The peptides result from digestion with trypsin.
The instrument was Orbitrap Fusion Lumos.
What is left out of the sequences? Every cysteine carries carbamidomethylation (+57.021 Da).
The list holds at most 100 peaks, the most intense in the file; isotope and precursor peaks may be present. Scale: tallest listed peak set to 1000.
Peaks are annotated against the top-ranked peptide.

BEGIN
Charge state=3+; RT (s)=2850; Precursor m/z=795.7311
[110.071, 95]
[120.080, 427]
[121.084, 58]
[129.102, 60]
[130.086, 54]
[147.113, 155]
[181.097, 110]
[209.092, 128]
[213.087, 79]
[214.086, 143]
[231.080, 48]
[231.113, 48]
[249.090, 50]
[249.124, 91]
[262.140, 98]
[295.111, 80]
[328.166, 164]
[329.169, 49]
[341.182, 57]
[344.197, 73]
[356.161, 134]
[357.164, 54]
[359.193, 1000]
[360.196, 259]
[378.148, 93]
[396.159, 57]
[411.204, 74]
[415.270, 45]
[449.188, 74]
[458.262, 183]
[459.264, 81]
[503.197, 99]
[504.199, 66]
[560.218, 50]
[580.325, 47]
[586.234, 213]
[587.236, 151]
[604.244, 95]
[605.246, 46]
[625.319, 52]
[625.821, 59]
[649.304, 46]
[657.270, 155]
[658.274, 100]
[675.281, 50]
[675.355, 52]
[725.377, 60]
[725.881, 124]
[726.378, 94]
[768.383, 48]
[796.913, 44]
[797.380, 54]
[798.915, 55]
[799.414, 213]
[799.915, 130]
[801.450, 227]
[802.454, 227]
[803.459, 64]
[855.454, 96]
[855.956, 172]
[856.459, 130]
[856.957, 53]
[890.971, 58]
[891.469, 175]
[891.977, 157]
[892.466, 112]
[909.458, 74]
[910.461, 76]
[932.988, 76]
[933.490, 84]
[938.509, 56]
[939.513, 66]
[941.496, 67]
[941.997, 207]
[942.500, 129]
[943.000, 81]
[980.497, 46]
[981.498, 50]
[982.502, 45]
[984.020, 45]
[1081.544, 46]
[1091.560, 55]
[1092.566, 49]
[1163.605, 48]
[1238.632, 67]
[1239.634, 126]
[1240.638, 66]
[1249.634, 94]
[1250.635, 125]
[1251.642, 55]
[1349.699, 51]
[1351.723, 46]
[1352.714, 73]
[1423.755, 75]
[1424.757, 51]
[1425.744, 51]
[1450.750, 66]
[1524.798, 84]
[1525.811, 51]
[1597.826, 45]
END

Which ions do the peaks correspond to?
[(147.113, "y1 +K"), (262.140, "y2 +D"), (359.193, "y3 +P"), (458.262, "y4 +V"), (801.450, "y7 +PFV"), (938.509, "y8 +H"), (1249.634, "y11 +SSH"), (625.319, "y11^2+"), (725.377, "y13^2+ +TV"), (798.915, "y14^2+ +F"), (855.454, "y15^2+ +L"), (890.971, "y16^2+ +A"), (941.496, "y17^2+ +T"), (129.102, "y1-H2O"), (130.086, "y1-NH3"), (341.182, "y3-H2O"), (932.988, "y17-NH3^2+"), (209.092, "b2-NH3"), (356.161, "b3-NH3"), (344.197, "int PFV"), (449.188, "int SSHH"), (110.071, "immonium H"), (120.080, "immonium F"), (121.084, "immonium F M+1"), (357.164, "b3-NH3 M+1"), (360.196, "y3 M+1"), (459.264, "y4 M+1"), (625.821, "y11^2+ M+1"), (802.454, "y7 M+1"), (803.459, "y7 M+2"), (855.956, "y15^2+ M+1"), (856.459, "y15^2+ M+2"), (856.957, "y15^2+ M+3"), (933.490, "y17-NH3^2+ M+1"), (939.513, "y8 M+1"), (1250.635, "y11 M+1"), (1251.642, "y11 M+2")]

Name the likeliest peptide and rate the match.
QPFMTALFTVSSHHPFVVPDK
Chance of being right: 90%

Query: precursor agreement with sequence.
The deviation from the calculated m/z of 795.7402 is -11.4 ppm.

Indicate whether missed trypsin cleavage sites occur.
No missed sites.

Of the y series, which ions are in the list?
y1, y2, y3, y4, y7, y8, y11, y13, y14, y15, y16 and y17.

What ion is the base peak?
The ion at m/z 359.193 is y3, corresponding to the last 3 residues (PDK), charge 1+.